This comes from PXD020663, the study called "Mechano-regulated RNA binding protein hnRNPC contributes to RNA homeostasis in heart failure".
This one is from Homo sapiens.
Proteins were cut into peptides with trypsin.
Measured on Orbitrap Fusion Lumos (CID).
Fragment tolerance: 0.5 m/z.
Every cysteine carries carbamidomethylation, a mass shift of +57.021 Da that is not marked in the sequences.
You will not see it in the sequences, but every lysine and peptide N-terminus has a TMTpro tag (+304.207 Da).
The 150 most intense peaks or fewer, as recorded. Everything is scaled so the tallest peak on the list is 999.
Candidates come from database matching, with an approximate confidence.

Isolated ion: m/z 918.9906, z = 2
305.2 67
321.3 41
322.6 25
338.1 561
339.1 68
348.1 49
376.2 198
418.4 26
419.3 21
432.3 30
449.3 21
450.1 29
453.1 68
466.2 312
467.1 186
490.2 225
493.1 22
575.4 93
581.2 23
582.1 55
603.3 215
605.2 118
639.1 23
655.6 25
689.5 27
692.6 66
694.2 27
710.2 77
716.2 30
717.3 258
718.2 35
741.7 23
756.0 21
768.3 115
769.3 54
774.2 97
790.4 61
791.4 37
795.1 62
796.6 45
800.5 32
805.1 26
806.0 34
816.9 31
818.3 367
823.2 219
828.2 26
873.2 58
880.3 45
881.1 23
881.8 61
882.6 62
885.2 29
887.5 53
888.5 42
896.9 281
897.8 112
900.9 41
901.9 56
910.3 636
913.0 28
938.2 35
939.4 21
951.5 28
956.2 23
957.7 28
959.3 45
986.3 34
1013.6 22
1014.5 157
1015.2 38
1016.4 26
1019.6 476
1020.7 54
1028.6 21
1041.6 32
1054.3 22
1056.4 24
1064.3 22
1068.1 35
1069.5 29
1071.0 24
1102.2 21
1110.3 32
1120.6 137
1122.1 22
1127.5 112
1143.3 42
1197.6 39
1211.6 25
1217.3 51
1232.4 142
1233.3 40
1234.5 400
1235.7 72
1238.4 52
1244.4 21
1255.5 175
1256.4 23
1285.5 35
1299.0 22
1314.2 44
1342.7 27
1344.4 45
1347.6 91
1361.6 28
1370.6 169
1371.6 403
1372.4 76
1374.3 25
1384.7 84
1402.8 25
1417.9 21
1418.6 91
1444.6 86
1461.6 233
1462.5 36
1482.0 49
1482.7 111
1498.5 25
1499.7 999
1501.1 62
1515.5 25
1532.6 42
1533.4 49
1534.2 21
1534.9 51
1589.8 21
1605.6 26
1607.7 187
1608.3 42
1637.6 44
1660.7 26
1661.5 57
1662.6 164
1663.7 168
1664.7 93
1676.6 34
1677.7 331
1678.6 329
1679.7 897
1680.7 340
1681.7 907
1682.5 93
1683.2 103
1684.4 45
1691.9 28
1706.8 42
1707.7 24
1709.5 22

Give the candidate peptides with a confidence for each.
ANINTPVLQEDYR, probability 0.99

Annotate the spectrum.
ion	m/z
b11	1499.7
parent-H2O 2+	910.3
y2	338.1
y8	1019.6
y10	1234.5
b5	818.3
b4	717.3
y12	1461.6
b2	490.2
y6	823.2
b3	603.3
b1	376.2
b9	1255.5
b12 isotope	1663.7
b12	1662.6
b7	1014.5
y9	1120.6
b8	1127.5
b11-NH3	1482.7
a3	575.4
y11	1347.6
y12-NH3	1444.6
b10	1384.7
y5	710.2
y10 isotope	1235.7
y3	453.1
a5	790.4
y4	582.1
y8 isotope	1020.7
a1	348.1
y12 isotope	1462.5
b4 isotope	718.2
b9 isotope	1256.4

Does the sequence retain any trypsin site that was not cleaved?
No missed cleavages.

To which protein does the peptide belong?
Isoform 10 of Sorbin and SH3 domain-containing protein 2 (SORBS2, O94875-10), residues 43 to 55.